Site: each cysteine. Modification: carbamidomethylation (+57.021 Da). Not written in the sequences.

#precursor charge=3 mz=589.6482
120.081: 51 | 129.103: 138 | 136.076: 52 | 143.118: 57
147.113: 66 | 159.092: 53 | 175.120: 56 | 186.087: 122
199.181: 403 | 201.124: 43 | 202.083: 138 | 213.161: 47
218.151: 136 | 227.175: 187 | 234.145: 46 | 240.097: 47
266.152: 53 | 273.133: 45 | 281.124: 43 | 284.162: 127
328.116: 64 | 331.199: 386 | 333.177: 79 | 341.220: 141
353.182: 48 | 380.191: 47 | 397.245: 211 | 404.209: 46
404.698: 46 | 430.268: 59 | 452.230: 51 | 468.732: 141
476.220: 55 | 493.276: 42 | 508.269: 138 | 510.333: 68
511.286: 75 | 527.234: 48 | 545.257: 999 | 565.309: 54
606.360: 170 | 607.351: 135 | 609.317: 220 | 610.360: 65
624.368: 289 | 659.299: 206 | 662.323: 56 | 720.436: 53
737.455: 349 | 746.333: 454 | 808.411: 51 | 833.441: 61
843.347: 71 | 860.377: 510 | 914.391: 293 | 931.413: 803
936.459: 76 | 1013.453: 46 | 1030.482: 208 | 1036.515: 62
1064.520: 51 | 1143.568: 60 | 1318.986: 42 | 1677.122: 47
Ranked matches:
* ILNPSVLVANSNPDDAK (99%)
PTMs: none
Theoretical neutral mass: 1765.9210 Da
Precursor error: +1.0 ppm
Intensity explained: 73%
Cleavages seen: 12 of 16
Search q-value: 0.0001
Source protein: Uncharacterized protein LOC113507617 (LOC113507617, A0A7E5X1D7)
Location: 255-271
Measured neutral mass: 1765.923 Da
Stretches of unproven order: P4-V6, P13-D14
Assigned peaks:
120.081: 51 unassigned | 129.103: 138 y1-H2O+ | 136.076: 52 unassigned | 143.118: 57 unassigned
147.113: 66 y1+ | 159.092: 53 unassigned | 175.120: 56 unassigned | 186.087: 122 AN internal
199.181: 403 a2+ | 201.124: 43 y2-NH3+ | 202.083: 138 NS internal | 213.161: 47 VL internal
218.151: 136 y2+ | 227.175: 187 b2+ | 234.145: 46 unassigned | 240.097: 47 unassigned
266.152: 53 PSV-H2O internal | 273.133: 45 y5++ | 281.124: 43 unassigned | 284.162: 127 PSV internal
328.116: 64 PDD internal | 331.199: 386 unassigned | 333.177: 79 y3+ | 341.220: 141 b3+
353.182: 48 unassigned | 380.191: 47 unassigned | 397.245: 211 PSVL internal | 404.209: 46 unassigned
404.698: 46 unassigned | 430.268: 59 unassigned | 452.230: 51 unassigned | 468.732: 141 unassigned
476.220: 55 unassigned | 493.276: 42 unassigned | 508.269: 138 unassigned | 510.333: 68 unassigned
511.286: 75 unassigned | 527.234: 48 unassigned | 545.257: 999 y5+ | 565.309: 54 unassigned
606.360: 170 b6-H2O+ | 607.351: 135 b6-NH3+ | 609.317: 220 unassigned | 610.360: 65 unassigned
624.368: 289 b6+ | 659.299: 206 y6+ | 662.323: 56 unassigned | 720.436: 53 b7-NH3+
737.455: 349 b7+ | 746.333: 454 y7+ | 808.411: 51 unassigned | 833.441: 61 unassigned
843.347: 71 y8-NH3+ | 860.377: 510 y8+ | 914.391: 293 y9-NH3+ | 931.413: 803 y9+
936.459: 76 unassigned | 1013.453: 46 y10-NH3+ | 1030.482: 208 y10+ | 1036.515: 62 unassigned
1064.520: 51 unassigned | 1143.568: 60 y11+ | 1318.986: 42 unassigned | 1677.122: 47 unassigned

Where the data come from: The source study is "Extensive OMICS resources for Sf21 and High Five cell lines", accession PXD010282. Species in the dataset: Spodoptera frugiperda and Trichoplusia ni. Sample conditions: strain: High Five; material: cells; extract: tryptic peptides, high pH reversed-phase prefractionated; method: MaxQuant Andromeda peak list, HCD FTMS. The protease used was trypsin. Fragment peaks have been charge-reduced to 1+ wherever their charge could be determined.